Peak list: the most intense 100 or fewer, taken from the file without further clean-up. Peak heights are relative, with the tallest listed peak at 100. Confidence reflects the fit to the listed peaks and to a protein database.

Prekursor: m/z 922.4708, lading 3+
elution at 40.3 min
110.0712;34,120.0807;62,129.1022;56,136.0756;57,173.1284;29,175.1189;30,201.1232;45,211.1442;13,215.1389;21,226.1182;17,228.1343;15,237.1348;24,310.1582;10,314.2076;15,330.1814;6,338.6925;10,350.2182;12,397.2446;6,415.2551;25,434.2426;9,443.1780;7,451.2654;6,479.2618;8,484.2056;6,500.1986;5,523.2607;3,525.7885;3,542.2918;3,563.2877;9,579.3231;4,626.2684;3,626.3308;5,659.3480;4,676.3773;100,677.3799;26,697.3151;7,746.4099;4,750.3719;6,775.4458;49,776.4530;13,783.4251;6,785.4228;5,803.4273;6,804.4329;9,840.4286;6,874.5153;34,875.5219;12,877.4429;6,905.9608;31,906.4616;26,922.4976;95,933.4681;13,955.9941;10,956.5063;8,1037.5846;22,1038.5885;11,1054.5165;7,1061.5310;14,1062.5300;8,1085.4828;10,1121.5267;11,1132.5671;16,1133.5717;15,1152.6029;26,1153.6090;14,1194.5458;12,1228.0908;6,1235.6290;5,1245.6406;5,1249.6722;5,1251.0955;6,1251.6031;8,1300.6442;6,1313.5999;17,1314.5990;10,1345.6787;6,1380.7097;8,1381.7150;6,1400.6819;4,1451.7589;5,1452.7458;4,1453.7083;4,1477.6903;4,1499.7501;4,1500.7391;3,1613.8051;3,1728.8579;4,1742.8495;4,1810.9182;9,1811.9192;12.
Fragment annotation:
* 120.0807 = immonium F
* 136.0756 = immonium Y
* 173.1284 = a2
* 175.1189 = y1
* 201.1232 = b2
* 215.1389 = internal LT
* 226.1182 = internal PQ
* 314.2076 = b3
* 330.1814 = y5-NH3++
* 338.6925 = y5++
* 397.2446 = b4-H2O
* 415.2551 = b4
* 434.2426 = y3-NH3
* 451.2654 = y3
* 579.3231 = y4
* 659.3480 = y5-NH3
* 676.3773 = y5
* 677.3799 = y5 13C
* 746.4099 = b7
* 775.4458 = y6
* 776.4530 = y6 13C
* 785.4228 = b8-H2O
* 803.4273 = b8
* 874.5153 = y7
* 875.5219 = y7 13C
* 933.4681 = y16++
* 1037.5846 = y8
* 1038.5885 = y8 13C
* 1152.6029 = y9
* 1153.6090 = y9 13C
* 1380.7097 = y11
* 1381.7150 = y11 13C
* 1451.7589 = y12
* 1613.8051 = b16
Possible peptides:
* TVLTPFSGPPTSQ(deam)ADLDYVVPQIYR | highly likely, 90%
Modifications: deamidation on Q13
Formula: C127H193N29O40
Matched intensity: 52%
Bonds covered: 16 of 24
Source protein: GPI ethanolamine phosphate transferase 3, catalytic subunit (PIGO, Q8TEQ8)

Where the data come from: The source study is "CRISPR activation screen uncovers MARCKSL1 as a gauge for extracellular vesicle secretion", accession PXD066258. The sample under study is from Homo sapiens. Protease used: trypsin. Acquired with HCD fragmentation.